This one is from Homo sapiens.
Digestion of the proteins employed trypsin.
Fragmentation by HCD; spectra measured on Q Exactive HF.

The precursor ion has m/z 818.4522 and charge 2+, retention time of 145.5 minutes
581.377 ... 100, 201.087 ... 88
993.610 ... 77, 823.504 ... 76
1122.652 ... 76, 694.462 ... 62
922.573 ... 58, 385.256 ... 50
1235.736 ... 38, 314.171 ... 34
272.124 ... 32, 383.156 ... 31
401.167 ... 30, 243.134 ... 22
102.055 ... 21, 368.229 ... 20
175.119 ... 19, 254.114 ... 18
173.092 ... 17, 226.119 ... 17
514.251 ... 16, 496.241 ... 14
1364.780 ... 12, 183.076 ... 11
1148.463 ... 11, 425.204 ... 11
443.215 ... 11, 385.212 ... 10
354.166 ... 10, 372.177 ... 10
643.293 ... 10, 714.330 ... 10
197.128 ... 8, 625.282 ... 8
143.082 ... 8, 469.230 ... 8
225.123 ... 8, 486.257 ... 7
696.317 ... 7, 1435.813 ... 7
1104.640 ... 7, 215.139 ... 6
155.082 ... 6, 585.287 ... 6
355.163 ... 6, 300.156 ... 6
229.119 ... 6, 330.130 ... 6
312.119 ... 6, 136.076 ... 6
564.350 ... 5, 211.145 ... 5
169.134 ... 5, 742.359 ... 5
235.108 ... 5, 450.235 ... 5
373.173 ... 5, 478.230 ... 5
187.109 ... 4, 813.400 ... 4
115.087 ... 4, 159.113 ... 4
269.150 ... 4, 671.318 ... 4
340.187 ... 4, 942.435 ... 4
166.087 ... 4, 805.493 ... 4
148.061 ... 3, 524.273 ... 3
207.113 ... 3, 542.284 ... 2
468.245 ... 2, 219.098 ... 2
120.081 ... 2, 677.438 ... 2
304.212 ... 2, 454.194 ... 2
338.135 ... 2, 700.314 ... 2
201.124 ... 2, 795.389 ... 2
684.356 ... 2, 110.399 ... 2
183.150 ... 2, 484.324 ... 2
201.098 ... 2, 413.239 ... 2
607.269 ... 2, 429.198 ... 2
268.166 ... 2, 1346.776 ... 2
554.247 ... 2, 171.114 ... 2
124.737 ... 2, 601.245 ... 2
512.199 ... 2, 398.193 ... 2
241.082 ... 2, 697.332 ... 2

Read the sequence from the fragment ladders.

Neutral mass 1634.890 Da (precursor m/z 818.4522, 2+).

The y ladder begins at 19.018 (water plus a proton) and is read from the C-terminus:
y1 175.119: +156.101 = R
y3 385.256: +210.137 = possibly L/I + P (order not shown)
y4 484.324: +99.068 = V
y5 581.377: +97.053 = P
y6 694.462: +113.085 = L/I
y7 823.504: +129.042 = E
y8 922.573: +99.069 = V
y9 993.610: +71.037 = A
y10 1122.652: +129.042 = E
y11 1235.736: +113.084 = L/I
y12 1364.780: +129.044 = E
y13 1435.813: +71.033 = A
MH+ minus the last y ion: 200.08 = possibly A + E (order not shown)

b ladder, read from the N-terminal end, beginning with a proton (1.007):
b2 201.087: +200.080 = possibly A + E (order not shown)
b3 272.124: +71.037 = A
b4 401.167: +129.043 = E
b5 514.251: +113.084 = L/I
b6 643.293: +129.042 = E
b7 714.330: +71.037 = A
b8 813.400: +99.070 = V
b9 942.435: +129.035 = E

From these steps alone: [gap 200.080]AELEAVELPV[gap 210.137]R. Each L may be isoleucine.

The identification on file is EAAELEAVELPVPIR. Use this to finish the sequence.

200.080 = EA (calculated 200.080)
210.137 = PI (calculated 210.137)
Total: 1634.888 Da calculated, 1634.890 Da from the precursor.

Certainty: high, 99%
What each peak is: y(1)+ = 175.12, y(3)+ = 385.26, y(4)+ = 484.32, y(5)+ = 581.38, y(6)+ = 694.46, y(7)+ = 823.50, y(8)+ = 922.57, y(9)+ = 993.61, y(10)+ = 1122.65, y(11)+ = 1235.74, y(12)+ = 1364.78, y(13)+ = 1435.81, b(2)+ = 201.09, b(3)+ = 272.12, b(4)+ = 401.17, b(5)+ = 514.25, b(6)+ = 643.29, b(7)+ = 714.33, b(8)+ = 813.40, b(9)+ = 942.44, y(3)-NH3+ = 368.23, y(5)-NH3+ = 564.35, y(6)-NH3+ = 677.44, y(7)-H2O+ = 805.49, y(10)-H2O+ = 1104.64, y(12)-H2O+ = 1346.78, b(2)-H2O+ = 183.08, b(3)-H2O+ = 254.11, b(4)-H2O+ = 383.16, b(5)-H2O+ = 496.24, b(6)-H2O+ = 625.28, b(7)-H2O+ = 696.32, b(8)-H2O+ = 795.39, a(1)+ = 102.06, a(2)+ = 173.09, a(4)+ = 373.17, a(5)+ = 486.26, int(AA-CO) = 115.09, int(AA) = 143.08, int(PV-CO) = 169.13, int(AV) = 171.11, int(LP-CO) = 183.15, int(PV) = 197.13, int(VE-CO) = 201.12, int(LP) = 211.15, int(EL-CO) = 215.14, int(EL-H2O) = 225.12, int(VE) = 229.12, int(EL) = 243.13, int(EAV) = 300.16, int(AEL) = 314.17, int(ELP) = 340.19, int(ELE-H2O) = 354.17, int(ELE) = 372.18, int(AAEL) = 385.21, int(LEAV) = 413.24, int(EAVE) = 429.20, int(AELE) = 443.22